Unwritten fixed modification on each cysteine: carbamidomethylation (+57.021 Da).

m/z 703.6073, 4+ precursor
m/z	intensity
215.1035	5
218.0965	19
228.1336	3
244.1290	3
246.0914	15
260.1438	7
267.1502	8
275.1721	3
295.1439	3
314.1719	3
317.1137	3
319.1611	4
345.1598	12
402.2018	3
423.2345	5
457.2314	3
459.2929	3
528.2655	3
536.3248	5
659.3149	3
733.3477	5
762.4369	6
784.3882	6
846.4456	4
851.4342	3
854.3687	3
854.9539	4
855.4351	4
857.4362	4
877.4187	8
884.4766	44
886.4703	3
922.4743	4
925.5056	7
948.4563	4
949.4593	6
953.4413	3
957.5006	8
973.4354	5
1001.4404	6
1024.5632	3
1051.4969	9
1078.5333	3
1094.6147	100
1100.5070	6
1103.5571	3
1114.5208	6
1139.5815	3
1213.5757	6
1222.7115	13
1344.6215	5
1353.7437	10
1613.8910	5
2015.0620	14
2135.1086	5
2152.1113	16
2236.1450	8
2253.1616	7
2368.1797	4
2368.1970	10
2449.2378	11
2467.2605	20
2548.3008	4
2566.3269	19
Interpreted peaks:
ion	m/z
y3	423.2345
y4	536.3248
y7	884.4766
y9	1094.6147
y10	1222.7115
y11	1353.7437
y13	1613.8910
y16^2	957.5006
y17	2015.0620
y18	2152.1113
y19	2253.1616
y20	2368.1797
y21	2467.2605
y22	2566.3269
b2	246.0914
b3	345.1598
y18-NH3	2135.1086
y19-NH3	2236.1450
y21-H2O	2449.2378
y22-H2O	2548.3008
a2	218.0965
int. VD	215.1035
int. MK	260.1438
int. VVD	314.1719
Call: NMVVDTHTANDFIMKPLPNHLFTR
Estimated probability: 0.99
PTMs: none | Formula: C125H195N35O35S2 | Calculated monoisotopic mass: 2810.3996 Da | Matched intensity: 66% | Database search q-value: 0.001

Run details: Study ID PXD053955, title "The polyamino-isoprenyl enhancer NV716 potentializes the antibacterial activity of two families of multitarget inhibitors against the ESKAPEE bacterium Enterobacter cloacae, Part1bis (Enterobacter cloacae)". The sample comes from Enterobacter cloacae. Sample conditions: strain: ATCC 23355; material: cell lysate; extract: streptavidin enrichment of click-labelled proteins. Digestion: trypsin. The mass spectrometer was Q Exactive Plus. Note that fragments of known charge are reported as if singly charged.